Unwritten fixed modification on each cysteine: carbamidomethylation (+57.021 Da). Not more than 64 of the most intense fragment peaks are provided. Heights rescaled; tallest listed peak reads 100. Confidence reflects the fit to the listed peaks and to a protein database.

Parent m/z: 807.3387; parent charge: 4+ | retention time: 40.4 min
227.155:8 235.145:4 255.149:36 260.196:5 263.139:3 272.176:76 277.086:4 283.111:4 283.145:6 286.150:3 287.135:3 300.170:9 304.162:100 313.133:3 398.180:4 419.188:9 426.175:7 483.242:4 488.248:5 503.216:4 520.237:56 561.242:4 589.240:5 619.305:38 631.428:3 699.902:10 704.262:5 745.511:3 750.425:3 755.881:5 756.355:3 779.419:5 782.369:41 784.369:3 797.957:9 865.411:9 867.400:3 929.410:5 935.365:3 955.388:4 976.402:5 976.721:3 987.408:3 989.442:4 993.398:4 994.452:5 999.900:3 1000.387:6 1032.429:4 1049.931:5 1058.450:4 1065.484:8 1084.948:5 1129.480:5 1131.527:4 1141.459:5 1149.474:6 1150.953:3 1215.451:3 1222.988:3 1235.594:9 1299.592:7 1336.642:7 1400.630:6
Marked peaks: 304.162 -> y2, 419.188 -> y3, 520.237 -> y4, 619.305 -> y5, 782.369 -> y6, 929.410 -> y7, 1058.450 -> y8, 1129.480 -> y9, 1299.592 -> y11, 1400.630 -> y12, 1032.429 -> y17(2+), 976.402 -> y24(3+), 300.170 -> b2, 1084.948 -> b18(2+), 1149.474 -> b19(2+), 1222.988 -> b20(2+), 286.150 -> y2-H2O, 287.135 -> y2-NH3, 503.216 -> y4-NH3, 865.411 -> y7-CH4SO, 994.452 -> y8-CH4SO, 1065.484 -> y9-CH4SO, 1235.594 -> y11-CH4SO, 1336.642 -> y12-CH4SO, 272.176 -> a2, 235.145 -> int(YV-CO), 263.139 -> int(YV), 277.086 -> int(EM[+15.9949]), 426.175 -> int(SSNH)
Assignment: WISSNHYDCSYEM[+15.9949]HTGLAEM[+15.9949]YVTDER
Posterior probability: 0.90
Lower-ranked matches: none in contention
PTMs: oxidation on M13 and oxidation on M20; Precursor error: +4.4 ppm; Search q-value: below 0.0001; Observed mass: 3225.326 Da; Order not fixed by the main ion series: W1-I2, S3-C9, S10-H14, G16-L17, E25-R26

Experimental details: Species sampled: Streptomyces peucetius subsp. caesius. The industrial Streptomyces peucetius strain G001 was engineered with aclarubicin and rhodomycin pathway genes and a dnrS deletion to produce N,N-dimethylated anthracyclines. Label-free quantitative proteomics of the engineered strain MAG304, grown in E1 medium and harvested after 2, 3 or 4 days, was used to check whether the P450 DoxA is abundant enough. Proteolysis: trypsin. MS/MS on Q Exactive HF, fragmentation by HCD.